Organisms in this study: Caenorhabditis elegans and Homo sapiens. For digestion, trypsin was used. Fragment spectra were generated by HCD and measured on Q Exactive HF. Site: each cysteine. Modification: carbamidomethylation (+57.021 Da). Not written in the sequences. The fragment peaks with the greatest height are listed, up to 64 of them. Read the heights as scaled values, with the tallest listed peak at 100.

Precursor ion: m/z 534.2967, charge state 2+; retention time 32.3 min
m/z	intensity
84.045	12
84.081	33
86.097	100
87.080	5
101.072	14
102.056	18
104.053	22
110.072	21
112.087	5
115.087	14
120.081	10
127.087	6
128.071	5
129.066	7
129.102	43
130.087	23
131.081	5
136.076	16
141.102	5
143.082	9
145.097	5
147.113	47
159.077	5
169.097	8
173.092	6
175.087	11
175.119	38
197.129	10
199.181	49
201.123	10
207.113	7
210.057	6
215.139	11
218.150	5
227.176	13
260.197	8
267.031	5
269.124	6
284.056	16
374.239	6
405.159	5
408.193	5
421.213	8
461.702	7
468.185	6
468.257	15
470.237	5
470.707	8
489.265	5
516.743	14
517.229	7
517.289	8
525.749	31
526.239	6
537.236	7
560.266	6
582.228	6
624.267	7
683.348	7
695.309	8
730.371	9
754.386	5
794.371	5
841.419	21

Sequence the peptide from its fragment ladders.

The uncharged mass of the precursor at m/z 534.2967 (2+) is 1066.579 Da.

y ladder, starting at 19.018 for water plus a proton, read from the C-terminus:
y1 147.113: +128.095 = K
y2 260.197: +113.084 = L/I
y3 374.239: +114.042 = N
y4 489.265: +115.026 = D
y6 683.348: +194.083 = possibly G + H
y7 754.386: +71.038 = A
y8 841.419: +87.033 = S
MH+ - last y ion: 226.17 = a gap consistent with L/I + L/I

From these steps alone: [226.17 Da]SA[194.083 Da]DNLK. L is written for L/I.

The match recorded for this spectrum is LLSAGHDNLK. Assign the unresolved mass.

226.17: LL, 226.168 by calculation
194.083: GH, 194.080 by calculation
The peptide's calculated mass is 1066.577 Da.

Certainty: firm
Marked peaks: {"84.081": "Imm-K-17", "86.097": "Imm-L/I", "110.072": "Imm-H", "129.102": "y1-18", "130.087": "y1-17", "147.113": "y1", "199.181": "a2", "227.176": "b2", "260.197": "y2", "374.239": "y3", "421.213": "y8(2+)", "489.265": "y4", "683.348": "y6", "754.386": "y7", "841.419": "y8"}